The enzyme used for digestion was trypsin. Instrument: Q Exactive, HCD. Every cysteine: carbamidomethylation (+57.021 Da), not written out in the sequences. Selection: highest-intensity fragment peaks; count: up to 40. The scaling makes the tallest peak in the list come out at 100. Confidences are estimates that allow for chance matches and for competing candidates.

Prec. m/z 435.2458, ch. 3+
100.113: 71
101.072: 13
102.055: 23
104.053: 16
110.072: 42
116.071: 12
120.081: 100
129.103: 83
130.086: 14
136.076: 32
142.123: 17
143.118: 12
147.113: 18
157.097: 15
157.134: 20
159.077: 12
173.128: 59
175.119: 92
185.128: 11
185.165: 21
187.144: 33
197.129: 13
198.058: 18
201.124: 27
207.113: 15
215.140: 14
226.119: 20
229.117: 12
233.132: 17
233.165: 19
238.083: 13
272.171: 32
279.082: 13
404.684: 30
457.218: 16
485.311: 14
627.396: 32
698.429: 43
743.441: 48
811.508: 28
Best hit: LTMM(+15.99)IANLKPR (prob. 0.65); LTM(+15.99)MIANLKPR (prob. 0.30)
Precursor neutral mass: 1302.716 Da
Annotation under the best match:
104.053 immonium M
175.119 y_1
187.144 a_2
197.129 b_2-H2O
215.140 b_2
272.171 y_2
627.396 y_5
698.429 y_6
811.508 y_7